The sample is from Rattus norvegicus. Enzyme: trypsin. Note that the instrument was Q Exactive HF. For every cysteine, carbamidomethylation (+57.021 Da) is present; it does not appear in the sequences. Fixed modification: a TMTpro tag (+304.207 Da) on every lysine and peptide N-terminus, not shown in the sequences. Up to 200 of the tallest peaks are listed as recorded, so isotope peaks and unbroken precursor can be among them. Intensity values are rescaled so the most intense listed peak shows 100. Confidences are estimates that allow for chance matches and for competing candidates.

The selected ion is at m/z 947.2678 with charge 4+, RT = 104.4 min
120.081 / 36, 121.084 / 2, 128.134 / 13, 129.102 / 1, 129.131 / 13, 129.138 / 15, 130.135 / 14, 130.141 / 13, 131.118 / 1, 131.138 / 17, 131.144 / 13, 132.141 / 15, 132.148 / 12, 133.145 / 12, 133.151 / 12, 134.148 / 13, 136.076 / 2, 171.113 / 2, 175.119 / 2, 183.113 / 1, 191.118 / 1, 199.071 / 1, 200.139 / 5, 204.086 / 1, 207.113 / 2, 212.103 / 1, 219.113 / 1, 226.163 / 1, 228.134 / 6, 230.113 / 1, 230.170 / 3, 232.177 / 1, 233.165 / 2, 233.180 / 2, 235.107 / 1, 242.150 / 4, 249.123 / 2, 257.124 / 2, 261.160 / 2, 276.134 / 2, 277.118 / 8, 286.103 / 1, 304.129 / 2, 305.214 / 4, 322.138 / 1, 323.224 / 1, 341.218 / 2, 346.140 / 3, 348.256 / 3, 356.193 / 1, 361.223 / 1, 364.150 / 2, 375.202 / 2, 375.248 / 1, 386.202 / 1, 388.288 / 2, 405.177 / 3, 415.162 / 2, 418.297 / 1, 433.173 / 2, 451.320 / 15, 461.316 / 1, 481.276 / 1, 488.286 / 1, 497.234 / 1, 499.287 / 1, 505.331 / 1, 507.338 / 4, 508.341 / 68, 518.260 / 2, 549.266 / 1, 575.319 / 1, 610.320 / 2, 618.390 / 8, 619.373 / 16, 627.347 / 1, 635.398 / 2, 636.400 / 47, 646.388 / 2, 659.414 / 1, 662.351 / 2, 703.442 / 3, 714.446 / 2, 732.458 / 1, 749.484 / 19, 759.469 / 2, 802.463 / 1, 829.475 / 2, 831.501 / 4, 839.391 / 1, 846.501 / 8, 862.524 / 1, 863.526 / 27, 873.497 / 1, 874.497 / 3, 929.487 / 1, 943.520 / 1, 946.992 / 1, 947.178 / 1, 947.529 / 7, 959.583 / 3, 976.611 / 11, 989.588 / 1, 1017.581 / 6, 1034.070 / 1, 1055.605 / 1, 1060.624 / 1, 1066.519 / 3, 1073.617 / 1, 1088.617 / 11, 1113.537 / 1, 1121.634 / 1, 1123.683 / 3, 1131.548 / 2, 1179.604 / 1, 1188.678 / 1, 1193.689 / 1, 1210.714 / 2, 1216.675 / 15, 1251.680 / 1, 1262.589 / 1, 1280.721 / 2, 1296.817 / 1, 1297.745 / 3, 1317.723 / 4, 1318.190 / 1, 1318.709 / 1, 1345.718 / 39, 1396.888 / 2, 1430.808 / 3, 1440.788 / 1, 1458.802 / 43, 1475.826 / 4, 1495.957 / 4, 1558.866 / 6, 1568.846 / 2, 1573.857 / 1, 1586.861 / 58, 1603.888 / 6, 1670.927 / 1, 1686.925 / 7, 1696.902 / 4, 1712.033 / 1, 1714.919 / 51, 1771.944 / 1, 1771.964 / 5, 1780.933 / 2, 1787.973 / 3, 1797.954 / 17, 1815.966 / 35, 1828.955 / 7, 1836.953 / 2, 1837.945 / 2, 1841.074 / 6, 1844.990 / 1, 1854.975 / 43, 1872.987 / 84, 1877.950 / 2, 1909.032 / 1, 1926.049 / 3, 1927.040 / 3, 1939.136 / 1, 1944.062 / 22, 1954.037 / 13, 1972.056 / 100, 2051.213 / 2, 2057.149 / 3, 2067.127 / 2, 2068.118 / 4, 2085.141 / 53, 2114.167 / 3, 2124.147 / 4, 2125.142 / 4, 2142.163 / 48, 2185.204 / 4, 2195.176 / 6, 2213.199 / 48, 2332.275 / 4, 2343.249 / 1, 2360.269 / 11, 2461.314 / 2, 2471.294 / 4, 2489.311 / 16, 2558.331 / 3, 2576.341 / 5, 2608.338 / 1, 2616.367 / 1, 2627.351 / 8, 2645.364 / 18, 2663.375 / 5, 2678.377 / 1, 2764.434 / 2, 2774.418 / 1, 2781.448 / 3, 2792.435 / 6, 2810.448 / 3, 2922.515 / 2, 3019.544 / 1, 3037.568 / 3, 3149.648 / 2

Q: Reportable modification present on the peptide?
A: No reportable modification.

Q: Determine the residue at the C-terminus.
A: It is lysine (K).

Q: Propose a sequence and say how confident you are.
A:
1. RLEQWAQELQQTGVLGAFESSFLNLQGK - 99%

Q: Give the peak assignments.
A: 120.081 imm. F, 121.084 imm. F M+1, 128.134 reporter ion, 129.131 reporter ion, 129.138 reporter ion, 130.135 reporter ion, 130.141 reporter ion, 131.138 reporter ion, 131.144 reporter ion, 132.141 reporter ion, 132.148 reporter ion, 133.145 reporter ion, 133.151 reporter ion, 134.148 reporter ion, 171.113 internal-LG, 191.118 internal-AF-CO, 200.139 internal-LN-CO, 207.113 internal-SF-CO, 212.103 internal-QT-H2O, 219.113 internal-AF, 226.163 y1 2+, 228.134 internal-LN, 230.113 internal-QT, 233.165 internal-FL-CO, 235.107 internal-SF, 242.150 internal-LQ, 249.123 internal-FE-CO, 257.124 internal-QQ, 261.160 internal-FL, 276.134 internal-GAF, 277.118 internal-FE, 304.129 internal-SSF-H2O, 305.214 whole tag, 322.138 internal-SSF, 341.218 internal-LNL, 346.140 internal-FES-H2O, 356.193 internal-NLQ, 364.150 internal-FES, 375.202 internal-FLN, 375.248 y4 2+, 386.202 internal-QTGV, 405.177 internal-GAFE, 451.320 y1, 461.316 b1, 488.286 internal-FLNL, 508.341 y2, 618.390 y3-H2O, 619.373 y3-NH3, 636.400 y3, 703.442 b3, 732.458 y4-NH3, 749.484 y4, 831.501 b4, 846.501 y5-NH3, 863.526 y5, 959.583 y6-NH3, 976.611 y6, 989.588 a5, 1017.581 b5, 1034.070 b15-H2O 2+, 1060.624 a6, 1088.617 b6, 1123.683 y7, 1188.678 a7, 1193.689 y8-NH3, 1210.714 y8, 1216.675 b7, 1280.721 y9-NH3, 1297.745 y9, 1317.723 a8, 1345.718 b8, 1430.808 a9, 1440.788 b9-H2O, 1458.802 b9, 1558.866 a10, 1568.846 b10-H2O, 1573.857 y11, 1586.861 b10, 1686.925 a11, 1696.902 b11-H2O, 1714.919 b11, 1787.973 a12, 1797.954 b12-H2O, 1815.966 b12, 1844.990 a13, 1854.975 b13-H2O, 1872.987 b13, 1944.062 a14, 1954.037 b14-H2O, 1972.056 b14, 2057.149 a15, 2067.127 b15-H2O, 2068.118 b15-NH3, 2085.141 b15, 2114.167 a16, 2124.147 b16-H2O, 2125.142 b16-H2O M+1, 2142.163 b16, 2185.204 a17, 2195.176 b17-H2O, 2213.199 b17, 2332.275 a18, 2343.249 b18-NH3, 2360.269 b18, 2461.314 a19, 2471.294 b19-H2O, 2489.311 b19, 2558.331 b20-H2O, 2576.341 b20, 2645.364 b21-H2O, 2663.375 b21, 2792.435 b22-H2O, 2810.448 b22, 3019.544 b24-H2O, 3037.568 b24